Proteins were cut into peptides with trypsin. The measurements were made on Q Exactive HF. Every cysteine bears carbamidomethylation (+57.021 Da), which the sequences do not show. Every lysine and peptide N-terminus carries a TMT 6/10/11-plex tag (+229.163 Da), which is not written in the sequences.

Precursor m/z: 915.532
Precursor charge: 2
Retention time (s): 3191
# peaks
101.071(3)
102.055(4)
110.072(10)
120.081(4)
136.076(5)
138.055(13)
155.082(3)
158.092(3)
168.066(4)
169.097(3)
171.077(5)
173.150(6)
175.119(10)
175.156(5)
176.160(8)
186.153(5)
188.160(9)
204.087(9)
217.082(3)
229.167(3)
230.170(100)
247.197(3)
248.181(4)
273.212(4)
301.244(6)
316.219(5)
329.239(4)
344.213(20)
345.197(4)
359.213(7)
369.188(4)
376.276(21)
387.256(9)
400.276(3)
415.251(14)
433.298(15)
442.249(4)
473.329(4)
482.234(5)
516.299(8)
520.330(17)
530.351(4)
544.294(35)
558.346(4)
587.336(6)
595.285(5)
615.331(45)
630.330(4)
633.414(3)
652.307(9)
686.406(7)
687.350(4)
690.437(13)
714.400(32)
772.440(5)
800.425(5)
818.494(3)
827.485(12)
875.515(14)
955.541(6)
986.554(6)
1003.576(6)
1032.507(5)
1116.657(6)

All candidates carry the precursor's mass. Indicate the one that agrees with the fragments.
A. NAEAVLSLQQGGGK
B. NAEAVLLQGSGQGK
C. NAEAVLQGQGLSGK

(C)
Matching the b and y ions to the spectrum gives 10 for A, 10 for B and 16 for C.

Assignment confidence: confident
Peak annotations: {"101.07": "imm(Q)", "102.06": "imm(E)", "230.17": "whole tag", "316.22": "a1+", "344.21": "b1+", "376.28": "y1+", "387.26": "a2+", "415.25": "b2+", "433.30": "y2+", "516.30": "a3+", "520.33": "y3+", "544.29": "b3+", "587.34": "a4+", "615.33": "b4+", "633.41": "y4+", "686.41": "a5+", "690.44": "y5+", "714.40": "b5+", "818.49": "y6+", "827.49": "b6+", "875.52": "y7+", "955.54": "b7+", "986.55": "y8-NH3+", "1003.58": "y8+", "1116.66": "y9+"}